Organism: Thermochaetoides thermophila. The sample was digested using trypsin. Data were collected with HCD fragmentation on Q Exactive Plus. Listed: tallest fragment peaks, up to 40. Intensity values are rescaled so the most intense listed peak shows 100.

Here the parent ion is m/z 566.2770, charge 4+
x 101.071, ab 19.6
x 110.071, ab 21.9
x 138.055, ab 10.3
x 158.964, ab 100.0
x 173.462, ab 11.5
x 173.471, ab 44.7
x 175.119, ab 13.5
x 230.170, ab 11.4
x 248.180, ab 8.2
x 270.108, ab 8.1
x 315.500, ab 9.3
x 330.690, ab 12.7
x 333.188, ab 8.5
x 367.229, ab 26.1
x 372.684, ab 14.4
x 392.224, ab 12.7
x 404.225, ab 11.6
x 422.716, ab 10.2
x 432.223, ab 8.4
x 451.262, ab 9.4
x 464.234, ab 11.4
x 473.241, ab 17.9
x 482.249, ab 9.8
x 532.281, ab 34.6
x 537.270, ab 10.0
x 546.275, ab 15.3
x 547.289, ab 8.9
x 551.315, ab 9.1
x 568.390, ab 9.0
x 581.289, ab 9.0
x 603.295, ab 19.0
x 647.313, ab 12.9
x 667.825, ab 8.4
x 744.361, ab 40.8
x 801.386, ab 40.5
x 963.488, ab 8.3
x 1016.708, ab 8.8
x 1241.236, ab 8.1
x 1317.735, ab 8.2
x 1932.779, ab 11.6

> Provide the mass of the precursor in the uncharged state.
Mass (neutral) 2261.079 Da, computed as (m/z − 1.00728) × 4.

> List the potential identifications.
(tmt)-HPSHSSTQNQQGPDQAASR (0.99)

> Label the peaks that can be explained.
744.361: y7, 801.386: y8, 532.281: y5, 367.229: b1, 110.071: imm H, 101.071: imm Q, 603.295: b9++, 473.241: b7-H2O++, 546.275: b8++, 372.684: y7++, 175.119: y1, 647.313: y6, 404.225: y4, 230.170: intact tag, 422.716: b6-H2O++, 537.270: b8-H2O++, 482.249: b7++, 551.315: b3, 333.188: y3, 963.488: b7, 270.108: GPD internal